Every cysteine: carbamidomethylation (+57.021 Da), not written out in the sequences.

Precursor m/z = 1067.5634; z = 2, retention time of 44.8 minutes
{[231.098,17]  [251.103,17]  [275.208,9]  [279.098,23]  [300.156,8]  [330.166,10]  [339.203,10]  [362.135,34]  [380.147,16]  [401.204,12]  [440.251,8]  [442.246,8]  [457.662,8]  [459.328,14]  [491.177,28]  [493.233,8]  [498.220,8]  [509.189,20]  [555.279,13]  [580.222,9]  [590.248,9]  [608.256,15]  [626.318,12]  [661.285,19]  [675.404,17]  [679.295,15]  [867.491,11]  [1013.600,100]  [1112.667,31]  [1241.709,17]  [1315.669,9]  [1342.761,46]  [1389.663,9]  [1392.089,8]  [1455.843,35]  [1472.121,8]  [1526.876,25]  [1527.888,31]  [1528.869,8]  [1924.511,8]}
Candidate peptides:
  DYTEVALTEVPAAVTDALKK (99%)
PTMs: none | Calculated mass: 2133.1205 Da | Intensity explained: 85% | Bond coverage: 12 of 19 | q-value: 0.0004 | Protein match: DUF2874 domain containing protein (Fjoh_0642, A5FM85) | Species: Flavobacterium johnsoniae | Measured neutral mass: 2133.112 Da | Residues the ladder does not order: D1-Y2, P11-V14, T15-D16, A17-L18
Assignments: [(275.208, "y2"), (459.328, "y4"), (675.404, "y6"), (1013.600, "y10"), (1112.667, "y11"), (1241.709, "y12"), (1342.761, "y13"), (1455.843, "y14"), (1526.876, "y15"), (279.098, "b2"), (380.147, "b3"), (509.189, "b4"), (608.256, "b5"), (679.295, "b6"), (362.135, "b3-H2O"), (491.177, "b4-H2O"), (590.248, "b5-H2O"), (661.285, "b6-H2O"), (251.103, "a2"), (231.098, "int(TE)"), (300.156, "int(EVA)"), (330.166, "int(TEV)"), (339.203, "int(VPAA)"), (401.204, "int(TEVA)"), (440.251, "int(PAAVT)"), (493.233, "int(YTEV)"), (555.279, "int(PAAVTD)"), (1527.888, "y15 13C")]

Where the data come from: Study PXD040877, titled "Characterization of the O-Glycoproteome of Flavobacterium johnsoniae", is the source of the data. Organism(s): Flavobacterium johnsoniae UW101. The sample: strain: UW101; extract: SDS-PAGE gel bands, trypsin digest. Enzyme used for proteolysis: trypsin. What were the spectra measured on? Orbitrap Fusion Lumos.